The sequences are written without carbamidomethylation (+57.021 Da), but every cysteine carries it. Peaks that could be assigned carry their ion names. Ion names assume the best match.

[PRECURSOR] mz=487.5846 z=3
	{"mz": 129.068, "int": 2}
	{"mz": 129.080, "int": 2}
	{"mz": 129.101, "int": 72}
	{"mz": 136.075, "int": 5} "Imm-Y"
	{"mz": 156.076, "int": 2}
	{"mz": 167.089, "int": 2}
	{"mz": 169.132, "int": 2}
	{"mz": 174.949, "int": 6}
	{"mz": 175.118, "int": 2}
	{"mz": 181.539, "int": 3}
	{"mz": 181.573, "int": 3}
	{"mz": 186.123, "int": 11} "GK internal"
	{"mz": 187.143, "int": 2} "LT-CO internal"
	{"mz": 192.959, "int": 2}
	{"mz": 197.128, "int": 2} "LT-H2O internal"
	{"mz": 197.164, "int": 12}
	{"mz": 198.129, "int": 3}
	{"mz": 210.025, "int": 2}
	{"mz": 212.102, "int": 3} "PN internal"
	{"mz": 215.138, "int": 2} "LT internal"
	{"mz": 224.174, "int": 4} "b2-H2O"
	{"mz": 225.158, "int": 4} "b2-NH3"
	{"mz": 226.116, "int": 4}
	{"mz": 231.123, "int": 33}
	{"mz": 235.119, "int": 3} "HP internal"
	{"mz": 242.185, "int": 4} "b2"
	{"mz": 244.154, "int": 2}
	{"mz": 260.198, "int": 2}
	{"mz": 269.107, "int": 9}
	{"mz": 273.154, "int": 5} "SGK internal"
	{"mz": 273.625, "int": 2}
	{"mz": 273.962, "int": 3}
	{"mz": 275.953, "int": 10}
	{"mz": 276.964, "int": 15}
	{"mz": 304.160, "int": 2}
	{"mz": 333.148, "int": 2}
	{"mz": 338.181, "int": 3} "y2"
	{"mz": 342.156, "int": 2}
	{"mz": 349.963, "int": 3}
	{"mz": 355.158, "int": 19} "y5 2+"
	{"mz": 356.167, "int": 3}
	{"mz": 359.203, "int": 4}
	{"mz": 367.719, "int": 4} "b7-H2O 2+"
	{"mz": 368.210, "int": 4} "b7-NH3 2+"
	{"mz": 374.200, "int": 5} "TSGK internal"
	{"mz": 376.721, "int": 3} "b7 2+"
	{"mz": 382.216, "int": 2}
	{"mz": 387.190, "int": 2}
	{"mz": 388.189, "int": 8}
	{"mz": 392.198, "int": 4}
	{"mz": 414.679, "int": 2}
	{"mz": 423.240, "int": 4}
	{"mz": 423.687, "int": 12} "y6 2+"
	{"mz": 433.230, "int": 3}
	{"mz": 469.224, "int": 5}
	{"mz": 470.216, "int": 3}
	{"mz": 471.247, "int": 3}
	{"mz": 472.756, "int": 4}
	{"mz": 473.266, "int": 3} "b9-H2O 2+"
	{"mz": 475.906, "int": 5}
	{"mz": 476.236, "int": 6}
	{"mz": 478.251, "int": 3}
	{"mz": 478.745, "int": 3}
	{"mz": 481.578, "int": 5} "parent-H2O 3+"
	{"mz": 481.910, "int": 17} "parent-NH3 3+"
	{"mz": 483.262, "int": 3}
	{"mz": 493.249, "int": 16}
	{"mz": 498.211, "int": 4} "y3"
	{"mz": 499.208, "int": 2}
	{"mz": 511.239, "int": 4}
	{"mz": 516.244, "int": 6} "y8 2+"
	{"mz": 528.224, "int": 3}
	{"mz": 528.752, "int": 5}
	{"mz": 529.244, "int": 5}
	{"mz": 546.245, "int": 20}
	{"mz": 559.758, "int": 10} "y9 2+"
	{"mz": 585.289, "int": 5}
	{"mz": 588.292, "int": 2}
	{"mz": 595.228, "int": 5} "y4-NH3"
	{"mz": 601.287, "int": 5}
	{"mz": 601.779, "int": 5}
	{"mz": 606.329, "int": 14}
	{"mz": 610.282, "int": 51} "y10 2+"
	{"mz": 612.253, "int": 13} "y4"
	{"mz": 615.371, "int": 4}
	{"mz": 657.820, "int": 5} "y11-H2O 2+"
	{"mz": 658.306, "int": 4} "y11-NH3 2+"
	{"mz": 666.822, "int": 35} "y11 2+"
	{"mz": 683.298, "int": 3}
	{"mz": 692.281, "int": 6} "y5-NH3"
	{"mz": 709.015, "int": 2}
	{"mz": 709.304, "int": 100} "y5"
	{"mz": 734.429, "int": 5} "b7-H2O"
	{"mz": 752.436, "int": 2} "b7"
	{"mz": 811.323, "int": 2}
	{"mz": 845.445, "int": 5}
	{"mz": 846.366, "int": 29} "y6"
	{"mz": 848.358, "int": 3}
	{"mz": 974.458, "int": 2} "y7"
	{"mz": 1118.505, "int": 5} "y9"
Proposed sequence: KLTSGKHPNCRY
Posterior probability: 99%
Calculated mass: 1459.7354 Da
Error: -2.4 ppm
Matched intensity: 52%
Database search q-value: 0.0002
Protein match: Ribonuclease 7 (RNASE7, Q9H1E1)
Organism: Homo sapiens
Order not shown by the fragments: R11-Y12

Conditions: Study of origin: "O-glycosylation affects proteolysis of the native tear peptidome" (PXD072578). In terms of species, the sample is from Homo sapiens. Conditions of this sample: material: tear fluid; extract: endogenous peptides (10 kDa filtrate). No enzymatic digestion preceded the measurement of these peptides. Run on Orbitrap Eclipse, fragmented with HCD.